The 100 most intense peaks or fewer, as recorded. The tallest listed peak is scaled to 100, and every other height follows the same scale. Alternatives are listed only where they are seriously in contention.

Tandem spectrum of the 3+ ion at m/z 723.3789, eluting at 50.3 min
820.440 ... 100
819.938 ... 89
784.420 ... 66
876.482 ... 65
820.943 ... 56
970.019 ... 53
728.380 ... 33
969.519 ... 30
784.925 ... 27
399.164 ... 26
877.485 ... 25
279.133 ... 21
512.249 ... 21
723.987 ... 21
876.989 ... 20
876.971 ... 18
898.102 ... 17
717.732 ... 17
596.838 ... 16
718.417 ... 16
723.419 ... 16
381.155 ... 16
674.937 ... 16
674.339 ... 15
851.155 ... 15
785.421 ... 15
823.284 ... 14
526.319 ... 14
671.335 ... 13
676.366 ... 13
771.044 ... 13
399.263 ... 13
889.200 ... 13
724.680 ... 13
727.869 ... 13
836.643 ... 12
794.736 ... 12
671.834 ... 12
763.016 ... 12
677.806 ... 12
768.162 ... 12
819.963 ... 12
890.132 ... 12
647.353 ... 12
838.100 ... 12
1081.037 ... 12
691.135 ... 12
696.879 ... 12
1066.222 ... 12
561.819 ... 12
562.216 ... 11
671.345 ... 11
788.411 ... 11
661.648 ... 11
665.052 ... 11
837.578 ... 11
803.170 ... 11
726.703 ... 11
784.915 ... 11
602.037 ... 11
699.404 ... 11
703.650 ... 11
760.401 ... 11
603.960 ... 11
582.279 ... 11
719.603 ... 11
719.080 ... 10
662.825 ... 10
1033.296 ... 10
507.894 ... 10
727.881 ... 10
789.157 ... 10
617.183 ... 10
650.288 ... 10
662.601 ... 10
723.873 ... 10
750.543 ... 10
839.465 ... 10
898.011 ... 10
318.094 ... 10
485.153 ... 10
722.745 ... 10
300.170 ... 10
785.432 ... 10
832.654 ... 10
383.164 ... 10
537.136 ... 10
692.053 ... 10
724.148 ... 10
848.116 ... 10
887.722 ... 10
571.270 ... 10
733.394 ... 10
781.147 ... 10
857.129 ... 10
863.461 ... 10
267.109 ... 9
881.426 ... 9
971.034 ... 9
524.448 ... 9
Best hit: ETWLALLTIMDHTVKHPY
Posterior probability: 0.90
Calculated mass: 2167.1136 Da
Backbone bonds with an ion: 8 of 17
Protein match: Carboxypeptidase A1 (Cpa1, Q7TPZ8)
Position in protein: 402-419
Peak identities: 279.133 is y2 | 671.335 is y11^2 | 727.881 is y12^2 | 784.420 is y13^2 | 819.938 is y14^2 | 876.482 is y15^2 | 969.519 is y16^2 | 876.971 is b15^2 | 863.461 is y7-18 | 662.825 is y11-17^2 | 399.164 is b3-18 | 512.249 is b4-18 | 399.263 is internal-ALLT | 671.834 is y11^2 M+1 | 784.915 is y13^2 M+1 | 784.925 is y13^2 M+1 | 785.421 is y13^2 M+2 | 785.432 is y13^2 M+2 | 820.440 is y14^2 M+1 | 820.943 is y14^2 M+2 | 876.989 is y15^2 M+1 | 877.485 is y15^2 M+2 | 970.019 is y16^2 M+1

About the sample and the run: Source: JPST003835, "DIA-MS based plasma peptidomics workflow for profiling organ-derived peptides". The sample was obtained from Mus musculus. Sample conditions: material: pancreas; extract: endogenous peptide extract. There was no protease digestion in this experiment. The instrument was timsTOF HT.